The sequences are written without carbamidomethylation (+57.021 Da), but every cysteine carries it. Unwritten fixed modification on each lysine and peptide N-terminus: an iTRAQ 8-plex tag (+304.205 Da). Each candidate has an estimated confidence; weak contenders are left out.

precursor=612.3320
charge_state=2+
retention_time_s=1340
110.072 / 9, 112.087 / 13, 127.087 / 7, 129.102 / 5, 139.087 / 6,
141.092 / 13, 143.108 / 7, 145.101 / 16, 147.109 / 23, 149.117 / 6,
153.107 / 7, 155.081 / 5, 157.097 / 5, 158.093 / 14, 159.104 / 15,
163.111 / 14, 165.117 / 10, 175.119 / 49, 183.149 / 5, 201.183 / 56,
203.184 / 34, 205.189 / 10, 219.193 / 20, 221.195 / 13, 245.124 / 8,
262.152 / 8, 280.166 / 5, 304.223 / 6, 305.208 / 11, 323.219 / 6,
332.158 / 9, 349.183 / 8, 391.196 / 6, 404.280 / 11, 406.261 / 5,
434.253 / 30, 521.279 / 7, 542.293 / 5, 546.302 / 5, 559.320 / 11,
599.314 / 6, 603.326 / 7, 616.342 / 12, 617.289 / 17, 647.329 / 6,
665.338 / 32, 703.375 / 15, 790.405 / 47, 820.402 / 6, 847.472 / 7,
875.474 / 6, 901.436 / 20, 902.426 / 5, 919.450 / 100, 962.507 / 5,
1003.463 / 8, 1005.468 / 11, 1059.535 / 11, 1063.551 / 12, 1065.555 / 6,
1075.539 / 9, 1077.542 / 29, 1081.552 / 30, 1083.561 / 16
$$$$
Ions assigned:
175.12,y1+
790.41,y8+
665.34,b4+
434.25,b1+
703.38,y7+
158.09,y1-NH3+
112.09,Imm-R-NH3
616.34,y6+
559.32,y5+
332.16,y3-NH3+
245.12,y2-NH3+
349.18,y3+
262.15,y2+
521.28,b2+
603.33,p-H2O++
647.33,b4-H2O+
599.31,y6-NH3+
875.47,b6+
280.17,y5++
542.29,y5-NH3+
406.26,a1+
962.51,b7+
Possible identities:
1. ESSGPLSSR (confidence 99%)
PTMs: only the fixed ones
Chemical formula: C43[13C]7H86N15[15N]O19
Calculated monoisotopic mass: 1222.6460 Da
Precursor error: +2.8 ppm
Measured neutral mass: 1222.649 Da

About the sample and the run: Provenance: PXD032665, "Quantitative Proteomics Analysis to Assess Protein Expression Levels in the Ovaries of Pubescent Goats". Sample origin: Capra hircus. Recorded for this sample: strain: Anhui white goat; material: ovary; itraq mix: prepubertal and pubertal ovaries. The protein sample was treated with trypsin for digestion. Spectra from Q Exactive HF.